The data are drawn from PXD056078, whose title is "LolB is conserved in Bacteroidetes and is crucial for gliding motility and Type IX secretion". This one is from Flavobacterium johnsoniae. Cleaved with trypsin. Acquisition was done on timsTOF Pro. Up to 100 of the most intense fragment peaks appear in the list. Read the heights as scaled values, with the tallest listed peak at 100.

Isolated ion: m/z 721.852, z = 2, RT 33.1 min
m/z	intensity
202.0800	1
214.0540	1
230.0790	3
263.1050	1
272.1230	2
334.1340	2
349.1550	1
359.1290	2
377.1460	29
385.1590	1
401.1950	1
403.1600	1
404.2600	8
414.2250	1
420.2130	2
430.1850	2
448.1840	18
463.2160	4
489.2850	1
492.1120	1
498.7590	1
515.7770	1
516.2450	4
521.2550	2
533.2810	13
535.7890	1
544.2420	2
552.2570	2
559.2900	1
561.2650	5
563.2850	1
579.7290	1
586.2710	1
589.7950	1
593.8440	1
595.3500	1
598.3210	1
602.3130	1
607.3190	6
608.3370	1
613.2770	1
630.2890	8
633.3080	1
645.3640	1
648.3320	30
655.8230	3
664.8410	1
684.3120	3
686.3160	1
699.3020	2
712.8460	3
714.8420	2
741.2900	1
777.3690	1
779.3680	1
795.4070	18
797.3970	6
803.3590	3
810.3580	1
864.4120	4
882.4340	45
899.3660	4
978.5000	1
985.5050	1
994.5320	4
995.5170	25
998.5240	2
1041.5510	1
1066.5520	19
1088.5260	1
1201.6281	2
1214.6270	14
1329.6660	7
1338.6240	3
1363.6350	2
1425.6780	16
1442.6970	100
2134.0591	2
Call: NDFALSFN[Deamidated]ETKR
Chance of being right: 0.95
PTMs: deamidation on N8
Formula: C63H95N17O22
Backbone bonds with an ion: 7 of 11
Source protein: Iron complex outermembrane recepter protein (SAMN05444388_101451, A0A1M5GK54)
Taxon: Flavobacterium johnsoniae
Measured neutral mass: 1441.689 Da
Stretches of unproven order: N1-D2, N8-E9, T10-R12
Peak assignments:
mz,ion
404.2600,y3 +TKR
648.3320,y5 +N[Deamidated]E
795.4070,y6 +F
882.4340,y7 +S
995.5170,y8 +L
1066.5520,y9 +A
607.3190,y10(2+) +F
230.0790,b2 +ND
377.1460,b3 +F
448.1840,b4 +A
561.2650,b5 +L
864.4120,y7-18
978.5000,y8-17
655.8230,y11-18(2+)
544.2420,b5-17
630.2890,b6-18
202.0800,a2
349.1550,a3
712.8460,prec-18(2+)
1442.6970,prec
263.1050,int. DF
463.2160,int. LSFN[Deamidated]